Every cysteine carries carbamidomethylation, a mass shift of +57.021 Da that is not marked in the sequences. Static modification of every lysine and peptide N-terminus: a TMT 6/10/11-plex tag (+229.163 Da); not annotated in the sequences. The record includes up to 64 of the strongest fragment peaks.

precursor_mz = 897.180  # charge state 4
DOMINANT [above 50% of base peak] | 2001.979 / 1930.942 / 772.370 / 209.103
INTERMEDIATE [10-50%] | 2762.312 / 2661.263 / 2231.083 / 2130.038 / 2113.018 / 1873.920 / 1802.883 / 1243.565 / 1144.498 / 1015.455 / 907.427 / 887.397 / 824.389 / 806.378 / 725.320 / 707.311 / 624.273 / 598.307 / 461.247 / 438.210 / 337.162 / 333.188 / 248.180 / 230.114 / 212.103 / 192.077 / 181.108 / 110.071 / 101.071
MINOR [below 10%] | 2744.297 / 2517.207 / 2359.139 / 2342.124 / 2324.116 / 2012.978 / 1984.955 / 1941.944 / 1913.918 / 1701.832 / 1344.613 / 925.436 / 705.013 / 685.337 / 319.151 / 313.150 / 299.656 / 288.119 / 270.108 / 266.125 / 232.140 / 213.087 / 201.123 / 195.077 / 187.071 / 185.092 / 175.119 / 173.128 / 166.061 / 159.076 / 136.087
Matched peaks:
175.12  y(1) +R
232.14  y(2) +G
333.19  y(3) +T
461.25  y(4) +Q
598.31  y(5) +H
299.66  y(5)^2
685.34  y(6) +S
772.37  y(7) +S
887.40  y(8) +D
1015.46  y(9) +Q
1144.50  y(10) +E
1243.57  y(11) +V
1344.61  y(12) +T
1941.94  b(18)
2012.98  b(19) +A
212.10  int(GAT-H2O)
230.11  int(GAT)
270.11  int(TGE-H2O)
288.12  int(TGE)
101.07  Q immonium
110.07  H immonium
Interpretation: AHQTGETVTGSGTQTQAGATQTVEQDSSHQTGR, 90%
Molecular formula: C140[13C]4H234N47[15N]O59
Theoretical neutral mass: 3584.6890 Da
Matched intensity: 28%
Observed mass: 3584.691 Da

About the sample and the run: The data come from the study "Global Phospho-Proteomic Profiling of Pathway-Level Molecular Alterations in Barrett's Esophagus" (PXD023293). The sample derives from Homo sapiens. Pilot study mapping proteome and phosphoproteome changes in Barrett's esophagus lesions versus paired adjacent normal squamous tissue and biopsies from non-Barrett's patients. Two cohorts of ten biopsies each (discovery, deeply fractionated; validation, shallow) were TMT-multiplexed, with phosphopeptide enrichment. The sample: material: esophageal biopsy; multiplexed: Barrett's esophagus, paired adjacent normal and non-Barrett's control biopsies. Digestion enzyme: trypsin. Instrument of acquisition: Q Exactive HF-X. These are deconvoluted peaks, so an ion of higher charge, the precursor included, can appear at its 1+ m/z.